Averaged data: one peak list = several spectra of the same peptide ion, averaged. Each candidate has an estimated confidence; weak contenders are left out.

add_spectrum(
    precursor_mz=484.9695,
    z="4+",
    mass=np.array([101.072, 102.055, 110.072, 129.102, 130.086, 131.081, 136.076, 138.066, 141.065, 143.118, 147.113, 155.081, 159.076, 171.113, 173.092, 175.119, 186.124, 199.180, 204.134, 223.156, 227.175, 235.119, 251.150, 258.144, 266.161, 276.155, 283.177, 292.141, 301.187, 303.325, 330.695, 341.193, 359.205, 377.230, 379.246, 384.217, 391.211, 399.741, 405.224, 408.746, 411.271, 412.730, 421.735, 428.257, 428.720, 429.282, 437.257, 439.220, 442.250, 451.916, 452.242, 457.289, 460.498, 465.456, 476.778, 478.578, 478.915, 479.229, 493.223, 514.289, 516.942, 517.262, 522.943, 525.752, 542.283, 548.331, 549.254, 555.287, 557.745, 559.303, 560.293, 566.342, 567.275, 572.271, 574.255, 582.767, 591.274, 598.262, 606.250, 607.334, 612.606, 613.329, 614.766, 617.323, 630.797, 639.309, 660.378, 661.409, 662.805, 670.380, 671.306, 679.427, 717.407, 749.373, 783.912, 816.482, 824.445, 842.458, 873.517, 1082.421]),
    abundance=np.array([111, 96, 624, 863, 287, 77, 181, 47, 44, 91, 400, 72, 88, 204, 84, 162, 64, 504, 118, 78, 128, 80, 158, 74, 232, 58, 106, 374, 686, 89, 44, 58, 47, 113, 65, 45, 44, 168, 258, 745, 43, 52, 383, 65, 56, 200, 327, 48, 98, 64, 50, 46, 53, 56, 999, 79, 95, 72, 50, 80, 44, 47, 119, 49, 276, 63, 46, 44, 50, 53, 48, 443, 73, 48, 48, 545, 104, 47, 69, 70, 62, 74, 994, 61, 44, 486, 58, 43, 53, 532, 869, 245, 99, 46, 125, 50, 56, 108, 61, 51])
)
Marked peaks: 147.113 = y1 +K, 660.378 = y5, 330.695 = y5²⁺, 717.407 = y6 +G, 359.205 = y6²⁺, 612.606 = y16³⁺, 159.076 = b2 +TG, 129.102 = y1-H2O, 130.086 = y1-NH3, 141.065 = b2-H2O, 131.081 = a2, 102.055 = imm. E, 110.072 = imm. H
Best hit: TGDEM(ox)HSVM(ox)EAGPM(ox)LRK, 90%
PTMs: oxidation on M5, oxidation on M9 and oxidation on M14; Elemental formula: C77H129N23O29S3; Order not fixed by the main ion series: D3-A11, P13-R16

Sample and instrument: organism=Escherichia coli. Fragmented using HCD.